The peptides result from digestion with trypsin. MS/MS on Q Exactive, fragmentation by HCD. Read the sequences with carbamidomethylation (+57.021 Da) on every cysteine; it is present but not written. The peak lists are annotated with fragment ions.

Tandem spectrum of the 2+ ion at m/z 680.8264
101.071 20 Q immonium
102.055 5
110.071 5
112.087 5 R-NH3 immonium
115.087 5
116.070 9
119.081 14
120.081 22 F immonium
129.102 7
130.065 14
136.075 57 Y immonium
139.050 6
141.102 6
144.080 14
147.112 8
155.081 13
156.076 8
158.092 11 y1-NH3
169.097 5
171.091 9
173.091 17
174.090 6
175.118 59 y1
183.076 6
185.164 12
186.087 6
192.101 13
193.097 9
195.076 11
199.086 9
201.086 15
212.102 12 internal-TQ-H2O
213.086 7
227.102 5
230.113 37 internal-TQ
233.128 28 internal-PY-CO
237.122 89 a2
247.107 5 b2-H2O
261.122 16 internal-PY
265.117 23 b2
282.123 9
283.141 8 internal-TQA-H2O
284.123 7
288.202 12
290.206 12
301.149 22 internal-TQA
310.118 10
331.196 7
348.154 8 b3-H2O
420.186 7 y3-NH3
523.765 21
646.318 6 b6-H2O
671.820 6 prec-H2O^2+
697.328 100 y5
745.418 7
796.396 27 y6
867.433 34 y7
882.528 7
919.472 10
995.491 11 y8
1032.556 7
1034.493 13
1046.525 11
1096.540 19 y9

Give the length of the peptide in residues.
It has 11 residues.

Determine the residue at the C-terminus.
That is arginine (R).

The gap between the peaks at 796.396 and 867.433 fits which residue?
The distance between the peaks is 71.037, which fits the residue mass of alanine (A), 71.037.

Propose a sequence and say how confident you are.
TYTQAVPYFDR, 90%

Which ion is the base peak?
That peak, m/z 697.328, is y5: the last 5 residues (PYFDR), charge 1+.

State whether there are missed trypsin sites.
There are none.

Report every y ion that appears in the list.
y1, y5, y6, y7, y8 and y9.

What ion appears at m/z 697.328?
At m/z 697.328: y5, corresponding to the last 5 residues (PYFDR), charge 1+.